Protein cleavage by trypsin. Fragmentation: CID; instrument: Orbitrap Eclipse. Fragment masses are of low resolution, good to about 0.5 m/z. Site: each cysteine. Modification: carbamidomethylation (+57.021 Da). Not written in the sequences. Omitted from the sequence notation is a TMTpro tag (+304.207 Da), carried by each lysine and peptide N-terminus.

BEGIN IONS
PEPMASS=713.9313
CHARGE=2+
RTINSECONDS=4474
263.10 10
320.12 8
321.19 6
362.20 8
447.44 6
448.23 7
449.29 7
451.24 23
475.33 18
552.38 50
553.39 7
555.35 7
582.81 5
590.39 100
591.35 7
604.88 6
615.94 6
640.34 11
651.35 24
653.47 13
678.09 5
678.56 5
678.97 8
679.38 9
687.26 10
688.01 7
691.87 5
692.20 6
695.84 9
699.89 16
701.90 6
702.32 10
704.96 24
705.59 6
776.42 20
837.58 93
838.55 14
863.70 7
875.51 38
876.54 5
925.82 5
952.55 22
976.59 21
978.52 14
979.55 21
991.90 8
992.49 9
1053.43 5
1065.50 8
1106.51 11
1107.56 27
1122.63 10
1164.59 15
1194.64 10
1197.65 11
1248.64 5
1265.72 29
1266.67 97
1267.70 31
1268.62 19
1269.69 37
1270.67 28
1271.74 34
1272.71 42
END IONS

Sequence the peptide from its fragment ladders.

The 2+ precursor at m/z 713.9313 corresponds to a neutral mass of 1425.848 Da.

y series, read from the C-terminus, starting from water plus a proton (19.018):
y1 451.24: +432.22 = K(+304.21)
y2 552.38: +101.14 = T
y3 651.35: +98.97 = V
y4 837.58: +186.23 = W
y5 952.55: +114.97 = D
y6 1065.50: +112.95 = L/I
From the final y ion to the whole peptide (MH+): 361.36 = G with the terminal +304.21

Beginning at a proton (1.007), read the b ions from the N-terminus:
b1 362.20: +361.19 = G with the terminal +304.21
b2 475.33: +113.13 = L/I
b3 590.39: +115.06 = D
b4 776.42: +186.03 = W
b5 875.51: +99.09 = V
b6 976.59: +101.08 = T
Mass difference, last b ion to MH+ minus H2O: 432.25 = K(+304.21)

With a calculated mass of 1425.848 Da, GIDWVTK is the matched peptide. The steps do not tell L from I, so the letters chosen there are not shown by the ladders.

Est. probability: 0.99
What each peak is: b3 at 590.39, y4 at 837.58, y2 at 552.38, b5 at 875.51, parent-H2O^2 at 704.96, y3 at 651.35, y1 at 451.24, y5 at 952.55, b6 at 976.59, b4 at 776.42, b2 at 475.33, y4 M+1 at 838.55, b1 at 362.20, y6 at 1065.50, b3 M+1 at 591.35, y2 M+1 at 553.39, a2 at 447.44, b5 M+1 at 876.54